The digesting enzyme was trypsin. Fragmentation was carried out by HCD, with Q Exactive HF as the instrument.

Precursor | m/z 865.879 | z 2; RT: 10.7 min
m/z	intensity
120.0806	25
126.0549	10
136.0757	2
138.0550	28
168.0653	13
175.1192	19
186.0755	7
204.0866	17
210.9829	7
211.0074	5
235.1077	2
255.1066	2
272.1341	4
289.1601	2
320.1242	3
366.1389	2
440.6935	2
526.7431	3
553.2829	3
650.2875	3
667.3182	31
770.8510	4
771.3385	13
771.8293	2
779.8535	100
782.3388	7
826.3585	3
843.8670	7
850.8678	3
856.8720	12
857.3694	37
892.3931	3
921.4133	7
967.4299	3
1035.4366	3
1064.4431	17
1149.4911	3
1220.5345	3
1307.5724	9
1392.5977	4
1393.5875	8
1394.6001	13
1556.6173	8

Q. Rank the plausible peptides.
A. GDFSSANNRDNTYNR
Confidence: 99%
Alternative assignments: none close

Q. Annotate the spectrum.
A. imm(F) (120.0806) | imm(Y) (136.0757) | y1 (175.1192) | internal FS (235.1077) | y2-NH3 (272.1341) | y2 (289.1601) | b3 (320.1242) | y8^2 (526.7431) | y4 (553.2829) | y5-NH3 (650.2875) | y5 (667.3182) | y13-H2O^2 (770.8510) | y13-NH3^2 (771.3385) | y13^2 (779.8535) | y6 (782.3388) | prec-H2O^2 (856.8720) | prec-NH3^2 (857.3694) | y7-NH3 (921.4133) | b10 (1064.4431) | y9-NH3 (1149.4911) | y10-NH3 (1220.5345) | y11-NH3 (1307.5724) | y12-NH3 (1394.6001) | b14 (1556.6173)